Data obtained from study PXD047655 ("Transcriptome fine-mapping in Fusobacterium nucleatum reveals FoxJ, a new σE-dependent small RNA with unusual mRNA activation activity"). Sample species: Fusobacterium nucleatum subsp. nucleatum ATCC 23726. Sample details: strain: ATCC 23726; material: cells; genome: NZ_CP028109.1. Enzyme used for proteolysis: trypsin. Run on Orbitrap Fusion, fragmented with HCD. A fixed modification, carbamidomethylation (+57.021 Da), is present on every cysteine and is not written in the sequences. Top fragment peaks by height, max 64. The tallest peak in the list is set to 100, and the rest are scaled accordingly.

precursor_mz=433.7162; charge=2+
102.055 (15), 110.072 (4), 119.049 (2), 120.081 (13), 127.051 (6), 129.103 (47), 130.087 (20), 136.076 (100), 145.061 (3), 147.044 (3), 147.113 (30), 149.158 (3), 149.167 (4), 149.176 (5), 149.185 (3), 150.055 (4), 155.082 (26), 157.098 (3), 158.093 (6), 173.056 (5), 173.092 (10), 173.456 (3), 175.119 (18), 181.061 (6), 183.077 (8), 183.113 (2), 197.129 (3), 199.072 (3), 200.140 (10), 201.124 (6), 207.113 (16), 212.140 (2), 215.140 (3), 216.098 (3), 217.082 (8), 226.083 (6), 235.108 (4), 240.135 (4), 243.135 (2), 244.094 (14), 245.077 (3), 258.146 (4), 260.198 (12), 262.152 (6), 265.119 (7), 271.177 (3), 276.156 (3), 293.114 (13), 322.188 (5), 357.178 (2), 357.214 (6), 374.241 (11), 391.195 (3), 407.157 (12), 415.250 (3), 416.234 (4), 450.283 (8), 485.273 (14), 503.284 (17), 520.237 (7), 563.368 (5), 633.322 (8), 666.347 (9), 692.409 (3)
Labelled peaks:
| m/z | ion |
|---|---|
| 147.113 | y1+ +K |
| 260.198 | y2+ +I |
| 374.241 | y3+ +N |
| 503.284 | y4+ +E |
| 666.347 | y5+ +Y |
| 129.103 | y1-H2O+ |
| 130.087 | y1-NH3+ |
| 357.214 | y3-NH3+ |
| 485.273 | y4-H2O+ |
| 183.077 | b2-H2O+ |
| 102.055 | a1+ |
| 173.092 | a2+ |
| 207.113 | AY-CO internal |
| 216.098 | EN-CO internal |
| 226.083 | EN-H2O internal |
| 235.108 | AY internal |
| 244.094 | EN internal |
| 265.119 | YE-CO internal |
| 293.114 | YE internal |
| 357.178 | ENI internal |
| 407.157 | YEN internal |
| 520.237 | YENI internal |
| 136.076 | Imm-Y |
Match: EAYENIK
Chance of being right: 0.99
Next best: -
Mods: none
Chemical formula: C38H59N9O14
Share of listed intensity explained: 64%
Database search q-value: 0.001
Precursor neutral mass: 865.418 Da